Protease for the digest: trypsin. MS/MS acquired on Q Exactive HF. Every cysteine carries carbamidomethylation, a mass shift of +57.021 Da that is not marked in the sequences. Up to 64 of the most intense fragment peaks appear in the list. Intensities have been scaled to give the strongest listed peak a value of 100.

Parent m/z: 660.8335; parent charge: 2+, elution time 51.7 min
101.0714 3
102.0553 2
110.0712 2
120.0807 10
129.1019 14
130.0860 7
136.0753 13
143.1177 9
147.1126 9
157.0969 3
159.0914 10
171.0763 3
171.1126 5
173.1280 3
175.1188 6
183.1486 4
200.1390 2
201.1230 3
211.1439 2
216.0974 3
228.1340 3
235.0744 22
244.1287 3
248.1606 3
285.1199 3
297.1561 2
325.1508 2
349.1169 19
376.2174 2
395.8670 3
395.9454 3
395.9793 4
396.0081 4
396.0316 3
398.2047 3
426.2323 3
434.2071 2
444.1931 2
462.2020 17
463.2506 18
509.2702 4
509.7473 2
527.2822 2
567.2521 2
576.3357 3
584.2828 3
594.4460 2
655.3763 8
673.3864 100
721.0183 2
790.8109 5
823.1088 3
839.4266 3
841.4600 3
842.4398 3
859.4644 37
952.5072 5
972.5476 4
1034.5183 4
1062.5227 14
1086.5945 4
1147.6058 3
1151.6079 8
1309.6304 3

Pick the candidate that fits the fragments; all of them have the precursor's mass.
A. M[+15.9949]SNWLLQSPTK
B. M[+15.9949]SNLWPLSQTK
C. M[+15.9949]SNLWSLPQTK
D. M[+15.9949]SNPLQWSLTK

Option B.

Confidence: firm, 99%
Peaks accounted for:
101.07 immonium Q
129.10 y1-H2O
130.09 y1-NH3
147.11 y1
159.09 immonium W
171.08 b2-CH4SO
173.13 internal LS-CO
183.15 internal PL-CO
200.14 internal NL-CO
201.12 internal LS
211.14 internal PL
216.10 internal SQ
228.13 internal NL
235.07 b2
248.16 y2
285.12 b3-CH4SO
349.12 b3
376.22 y3
398.20 b4-CH4SO
426.23 internal PLSQ
434.21 a4
444.19 b4-H2O
462.20 b4
463.25 y4
527.28 internal PLSQT
576.34 y5
584.28 b5-CH4SO
655.38 y6-H2O
673.39 y6
841.46 y7-H2O
842.44 y7-NH3
859.46 y7
972.55 y8
1086.59 y9